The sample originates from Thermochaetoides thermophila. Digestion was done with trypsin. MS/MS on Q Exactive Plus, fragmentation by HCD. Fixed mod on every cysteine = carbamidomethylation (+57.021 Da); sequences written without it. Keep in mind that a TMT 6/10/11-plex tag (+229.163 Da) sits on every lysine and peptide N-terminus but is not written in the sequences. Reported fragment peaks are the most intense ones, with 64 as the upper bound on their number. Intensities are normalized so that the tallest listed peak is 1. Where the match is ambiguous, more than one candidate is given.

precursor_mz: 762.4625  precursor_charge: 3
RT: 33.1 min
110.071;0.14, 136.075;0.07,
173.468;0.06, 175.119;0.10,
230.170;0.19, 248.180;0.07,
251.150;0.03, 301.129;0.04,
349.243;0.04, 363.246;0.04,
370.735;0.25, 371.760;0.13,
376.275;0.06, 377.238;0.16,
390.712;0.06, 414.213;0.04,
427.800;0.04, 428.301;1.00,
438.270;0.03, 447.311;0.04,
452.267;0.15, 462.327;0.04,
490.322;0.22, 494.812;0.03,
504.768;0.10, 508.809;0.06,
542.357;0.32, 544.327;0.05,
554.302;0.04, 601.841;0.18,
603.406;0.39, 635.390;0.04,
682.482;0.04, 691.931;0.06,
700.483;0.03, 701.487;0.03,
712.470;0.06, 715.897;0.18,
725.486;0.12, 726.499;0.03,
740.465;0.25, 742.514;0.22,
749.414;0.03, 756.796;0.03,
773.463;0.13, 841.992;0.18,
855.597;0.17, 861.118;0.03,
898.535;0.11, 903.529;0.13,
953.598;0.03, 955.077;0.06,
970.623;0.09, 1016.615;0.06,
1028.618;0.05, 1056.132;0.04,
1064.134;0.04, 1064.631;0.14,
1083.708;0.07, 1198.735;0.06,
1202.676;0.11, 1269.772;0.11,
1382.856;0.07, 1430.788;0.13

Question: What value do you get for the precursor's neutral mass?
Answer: (m/z − 1.00728) × 3 = 2284.366 Da.

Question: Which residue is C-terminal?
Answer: Arginine (R).

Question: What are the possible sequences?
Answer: FILHYIADLDIPIKR, 0.99

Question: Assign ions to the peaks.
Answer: y5++ 428.30, b3 603.41, y7++ 542.36, b4++ 370.74, b4 740.47, b2 490.32, y4 742.51, intact tag 230.17, b8++ 601.84, b10++ 715.90, y12++ 841.99, y5 855.60, b1 377.24, b5++ 452.27, H immonium 110.07, y11++ 773.46, y4++ 371.76, b10 1430.79, b5 903.53, y4-NH3 725.49, b8 1202.68, y13++ 898.54, y9 1269.77, y1 175.12, y6 970.62, Y immonium 136.08, y7 1083.71, y10 1382.86, b6 1016.62, y8 1198.74, b6++ 508.81, a4 712.47, y14++ 955.08, y10++ 691.93, b7++ 544.33, int LHY 414.21, a1 349.24, a2 462.33, y4-NH3++ 363.25, y9++ 635.39, b14++ 1056.13, int HY 301.13, int LH 251.15, y6-NH3 953.60

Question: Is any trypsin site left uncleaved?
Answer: Missed sites: 1, after K14.

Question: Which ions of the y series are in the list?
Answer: y1, y4, y5, y6, y7, y8, y9, y10, y11, y12, y13 and y14.

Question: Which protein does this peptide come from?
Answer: Phosphomannomutase (CTHT_0053830, G0SBJ8, Chaetomium thermophilum), residues 114 to 128.